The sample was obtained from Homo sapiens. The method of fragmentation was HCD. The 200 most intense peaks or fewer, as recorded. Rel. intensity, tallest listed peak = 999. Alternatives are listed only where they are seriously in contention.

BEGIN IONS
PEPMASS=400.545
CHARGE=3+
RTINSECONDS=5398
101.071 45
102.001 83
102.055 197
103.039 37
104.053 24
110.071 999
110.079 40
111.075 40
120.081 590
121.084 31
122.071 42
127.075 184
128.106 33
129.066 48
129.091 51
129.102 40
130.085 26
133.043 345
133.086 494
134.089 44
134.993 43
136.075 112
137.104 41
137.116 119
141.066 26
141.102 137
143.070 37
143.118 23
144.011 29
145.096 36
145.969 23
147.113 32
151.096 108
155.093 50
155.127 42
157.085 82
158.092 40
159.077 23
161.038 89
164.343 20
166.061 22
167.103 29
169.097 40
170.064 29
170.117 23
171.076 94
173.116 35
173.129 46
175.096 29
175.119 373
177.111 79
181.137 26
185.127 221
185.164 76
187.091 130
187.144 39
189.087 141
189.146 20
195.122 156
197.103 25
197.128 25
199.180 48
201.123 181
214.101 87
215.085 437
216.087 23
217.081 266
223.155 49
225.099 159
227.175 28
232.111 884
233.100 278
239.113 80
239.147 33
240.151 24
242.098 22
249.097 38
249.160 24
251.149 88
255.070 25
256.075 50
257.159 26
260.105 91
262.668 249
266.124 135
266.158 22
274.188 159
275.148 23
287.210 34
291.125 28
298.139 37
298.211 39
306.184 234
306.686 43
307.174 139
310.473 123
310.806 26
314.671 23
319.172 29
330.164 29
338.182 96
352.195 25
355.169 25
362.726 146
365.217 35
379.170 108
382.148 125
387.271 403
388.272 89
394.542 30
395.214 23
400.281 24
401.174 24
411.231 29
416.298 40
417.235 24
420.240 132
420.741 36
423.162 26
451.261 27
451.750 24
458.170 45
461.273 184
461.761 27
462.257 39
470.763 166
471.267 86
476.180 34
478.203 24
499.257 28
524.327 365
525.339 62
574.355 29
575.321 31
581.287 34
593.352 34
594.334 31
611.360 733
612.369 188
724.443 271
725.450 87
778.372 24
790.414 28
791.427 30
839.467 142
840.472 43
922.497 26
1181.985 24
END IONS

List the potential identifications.
C(cam)VTDISHLVR, probability 99%

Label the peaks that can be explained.
110.071 → Imm-H
232.111 → a(2)
611.360 → y(5)
387.271 → y(3)
175.119 → y(1)
524.327 → y(4)
133.043 → a(1)
724.443 → y(6)
217.081 → internal TD
262.668 → y(4)++
306.184 → y(5)++
612.369 → y(5) iso1
201.123 → internal VT
470.763 → y(8)++
274.188 → y(2)
225.099 → internal SH
362.726 → y(6)++
839.467 → y(7)
189.087 → internal TD-CO
420.240 → y(7)++
338.182 → internal ISH
260.105 → b(2)
388.272 → y(3) iso1
251.149 → internal HL
725.450 → y(6) iso1
471.267 → y(8)++ iso1
223.155 → internal HL-CO
173.129 → internal VT-CO
458.170 → b(4)-H2O
840.472 → y(7) iso1
306.686 → y(5)++ iso1
158.092 → y(1)-NH3
111.075 → Imm-H iso1
420.741 → y(7)++ iso1
593.352 → y(5)-H2O
476.180 → b(4)
594.334 → y(5)-NH3
394.542 → prec-H2O+++
330.164 → internal TDI
411.231 → y(7)-H2O++
461.761 → y(8)-H2O++
922.497 → y(8)-H2O
257.159 → y(2)-NH3
197.103 → internal SH-CO
242.098 → b(2)-H2O

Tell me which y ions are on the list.
y1, y2, y3, y4, y5, y6, y7 and y8.

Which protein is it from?
Nuclear autoantigenic sperm protein (NASP, P49321), residues 708 to 717.

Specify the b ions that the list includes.
b2 and b4.